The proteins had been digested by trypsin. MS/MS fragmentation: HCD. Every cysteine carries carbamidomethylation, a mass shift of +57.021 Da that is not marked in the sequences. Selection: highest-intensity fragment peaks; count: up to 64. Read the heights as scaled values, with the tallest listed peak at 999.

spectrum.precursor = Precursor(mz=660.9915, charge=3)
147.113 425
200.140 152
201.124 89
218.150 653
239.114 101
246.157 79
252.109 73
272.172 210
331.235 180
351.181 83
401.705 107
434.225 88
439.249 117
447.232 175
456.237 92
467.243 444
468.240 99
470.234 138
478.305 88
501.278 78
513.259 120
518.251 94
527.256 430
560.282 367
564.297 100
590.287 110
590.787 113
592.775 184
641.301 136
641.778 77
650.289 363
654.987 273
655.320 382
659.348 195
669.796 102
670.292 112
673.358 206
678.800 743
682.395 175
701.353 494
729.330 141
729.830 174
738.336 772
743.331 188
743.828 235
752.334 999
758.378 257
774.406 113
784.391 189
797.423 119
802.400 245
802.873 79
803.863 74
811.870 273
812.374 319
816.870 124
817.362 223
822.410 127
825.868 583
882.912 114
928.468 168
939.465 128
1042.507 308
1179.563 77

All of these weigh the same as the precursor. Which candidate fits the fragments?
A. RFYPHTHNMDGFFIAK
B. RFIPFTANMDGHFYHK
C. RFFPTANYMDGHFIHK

RFYPHTHNMDGFFIAK, listed as A.

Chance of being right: 0.99
Assignments: 147.11 is y1; 200.14 is y2-H2O; 201.12 is y2-NH3; 218.15 is y2; 239.11 is internal-HT; 252.11 is internal-HN; 331.24 is y3; 351.18 is b5++; 401.71 is b6++; 439.25 is a3; 467.24 is b3; 470.23 is b7++; 478.31 is y4; 518.25 is b8-H2O++; 527.26 is b8++; 564.30 is b4; 590.29 is y10++; 590.79 is y10++ 13C; 592.78 is b9++; 641.78 is b10-NH3++; 650.29 is b10++; 654.99 is precursor-H2O+++; 655.32 is precursor-NH3+++; 669.80 is b11-H2O++; 670.29 is b11-NH3++; 673.36 is a5; 678.80 is b11++; 682.40 is y6; 701.35 is b5; 743.33 is b12-H2O++; 743.83 is b12-NH3++; 752.33 is b12++; 774.41 is a6; 784.39 is b6-H2O; 797.42 is y7; 802.40 is b6; 816.87 is b13-H2O++; 817.36 is b13-NH3++; 825.87 is b13++; 928.47 is y8; 939.47 is b7; 1042.51 is y9; 1179.56 is y10